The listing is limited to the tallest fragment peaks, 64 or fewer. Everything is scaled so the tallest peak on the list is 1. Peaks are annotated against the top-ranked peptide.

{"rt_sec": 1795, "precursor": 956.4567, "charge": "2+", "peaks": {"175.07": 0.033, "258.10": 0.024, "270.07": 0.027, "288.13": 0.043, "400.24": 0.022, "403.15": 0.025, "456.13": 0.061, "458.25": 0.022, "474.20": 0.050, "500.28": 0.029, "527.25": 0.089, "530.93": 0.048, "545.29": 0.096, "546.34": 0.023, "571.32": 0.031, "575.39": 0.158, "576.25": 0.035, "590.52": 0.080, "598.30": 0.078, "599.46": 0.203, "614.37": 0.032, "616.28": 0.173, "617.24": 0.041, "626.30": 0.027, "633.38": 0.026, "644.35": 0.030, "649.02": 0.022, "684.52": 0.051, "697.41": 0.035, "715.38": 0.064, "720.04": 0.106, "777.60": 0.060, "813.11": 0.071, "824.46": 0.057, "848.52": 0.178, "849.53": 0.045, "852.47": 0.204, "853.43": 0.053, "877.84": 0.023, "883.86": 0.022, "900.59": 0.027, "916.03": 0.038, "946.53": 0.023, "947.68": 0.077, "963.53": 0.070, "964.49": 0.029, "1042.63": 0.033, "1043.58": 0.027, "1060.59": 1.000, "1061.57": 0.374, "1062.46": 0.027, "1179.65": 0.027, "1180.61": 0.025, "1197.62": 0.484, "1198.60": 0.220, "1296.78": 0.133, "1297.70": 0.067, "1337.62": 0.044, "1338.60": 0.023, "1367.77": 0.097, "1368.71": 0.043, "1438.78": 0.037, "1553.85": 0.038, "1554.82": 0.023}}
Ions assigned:
1060.59	y10
1197.62	y11
1061.57	y10 iso1
1198.60	y11 iso1
852.47	b9
599.46	y11^2
848.52	y8
616.28	b7
575.39	y5
1296.78	y12
720.04	y14^2
1367.77	y13
545.29	b6
527.25	b6-18
598.30	b7-18
947.68	parent-18^2
963.53	y9
1297.70	y12 iso1
715.38	b8
824.46	a9
853.43	b9 iso1
684.52	y13^2
474.20	b5
530.93	y10^2
849.53	y8 iso1
1337.62	b14
1368.71	y13 iso1
617.24	b7 iso1
1553.85	y15
1438.78	y14
576.25	y5 iso1
697.41	b8-18
175.07	y1
1042.63	y10-18
964.49	y9 iso1
1179.65	y11-18
1554.82	y15 iso1
546.34	b6 iso1
946.53	y9-17
1338.60	b14 iso1
649.02	y12^2
Peptide: ASEADAAVHPDASDLSSLR
Assignment confidence: confident
Mods: none
Error: +1.0 ppm
Explained intensity: 85%
Backbone bonds with an ion: 10 of 18
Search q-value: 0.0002
Observed mass: 1910.899 Da

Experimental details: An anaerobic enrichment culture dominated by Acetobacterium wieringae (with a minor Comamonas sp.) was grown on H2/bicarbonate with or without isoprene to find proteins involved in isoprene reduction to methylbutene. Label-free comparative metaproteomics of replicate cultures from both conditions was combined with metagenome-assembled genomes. Experimental condition: organism: enrichment culture (Acetobacterium wieringae and Comamonas sp.); material: cells; medium: H2/bicarbonate minimal medium; treatment: no isoprene; time: 10 days. Digestion protease: trypsin. Data were collected with HCD fragmentation on Orbitrap Fusion Lumos. MS2 resolution: low (0.5 m/z tolerance).